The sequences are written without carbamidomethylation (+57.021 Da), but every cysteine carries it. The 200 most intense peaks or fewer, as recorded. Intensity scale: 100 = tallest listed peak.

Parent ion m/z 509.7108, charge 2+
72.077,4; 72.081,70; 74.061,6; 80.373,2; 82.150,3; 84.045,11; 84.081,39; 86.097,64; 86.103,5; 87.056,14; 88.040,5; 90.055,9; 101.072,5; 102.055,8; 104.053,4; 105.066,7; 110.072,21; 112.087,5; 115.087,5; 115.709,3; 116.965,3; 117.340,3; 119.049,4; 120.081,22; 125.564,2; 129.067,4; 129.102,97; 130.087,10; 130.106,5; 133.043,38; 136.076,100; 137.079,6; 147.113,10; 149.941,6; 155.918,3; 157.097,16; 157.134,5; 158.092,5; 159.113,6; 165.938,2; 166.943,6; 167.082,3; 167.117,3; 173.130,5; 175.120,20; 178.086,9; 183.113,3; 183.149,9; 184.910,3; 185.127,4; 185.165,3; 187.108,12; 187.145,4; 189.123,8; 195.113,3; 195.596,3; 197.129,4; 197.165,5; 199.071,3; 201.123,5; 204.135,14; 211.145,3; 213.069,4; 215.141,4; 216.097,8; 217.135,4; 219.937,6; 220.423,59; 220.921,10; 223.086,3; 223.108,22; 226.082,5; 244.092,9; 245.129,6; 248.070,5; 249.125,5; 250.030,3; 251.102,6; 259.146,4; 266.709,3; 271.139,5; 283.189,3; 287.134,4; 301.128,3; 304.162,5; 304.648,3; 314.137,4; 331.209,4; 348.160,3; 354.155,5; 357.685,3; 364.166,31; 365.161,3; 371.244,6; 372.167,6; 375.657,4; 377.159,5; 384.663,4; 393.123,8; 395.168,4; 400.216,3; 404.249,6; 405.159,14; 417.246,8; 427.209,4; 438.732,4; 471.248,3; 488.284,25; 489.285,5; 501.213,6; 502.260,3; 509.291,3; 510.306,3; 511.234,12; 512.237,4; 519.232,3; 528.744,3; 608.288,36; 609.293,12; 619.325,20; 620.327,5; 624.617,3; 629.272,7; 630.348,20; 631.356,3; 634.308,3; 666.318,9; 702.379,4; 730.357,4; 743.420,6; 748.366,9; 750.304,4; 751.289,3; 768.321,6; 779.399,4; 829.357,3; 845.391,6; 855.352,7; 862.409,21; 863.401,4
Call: YSCPFCGK (prob. 0.99)
Mods: only the fixed ones
Chemical formula: C44H63N11O13S2
Calculated monoisotopic mass: 1017.4048 Da
Share of listed intensity explained: 37%
Protein: Ribosomal protein L37a (BN1205_007590, A0A0F7VBJ8)
Protein positions: 37-44
Organism: Toxoplasma gondii
Neutral mass: 1017.407 Da
Residues the ladder does not order: P4-F5
Fragment matches: K-NH3 immonium (84.081), F immonium (120.081), y1-H2O+ (129.102), y1-NH3+ (130.087), y1-H2O+ iso1 (130.106), C(cam) immonium (133.043), Y immonium (136.076), Y immonium iso1 (137.079), y1+ (147.113), y2-NH3+ (187.108), y2+ (204.135), a2+ (223.108), b2+ (251.102), y5++ (304.648), y3+ (364.166), y6++ (384.663), b3-H2O+ (393.123), int(CPF) (405.159), y5+ (608.288), y5+ iso1 (609.293), y6-NH3+ (751.289), y6+ (768.321), y7+ (855.352)

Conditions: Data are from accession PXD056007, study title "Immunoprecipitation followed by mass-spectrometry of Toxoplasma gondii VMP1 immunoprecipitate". The sample is from Toxoplasma gondii RH. Conditions of this sample: strain: RH TIR1; material: tachyzoites grown in human foreskin fibroblasts; genotype: VMP1 auxin-inducible degron, HA-tagged; treatment: no auxin (IAA); time: 48 h post-infection; extract: anti-HA immunoprecipitate. Protein digestion was performed with trypsin. Fragmentation by HCD; spectra measured on Q Exactive HF.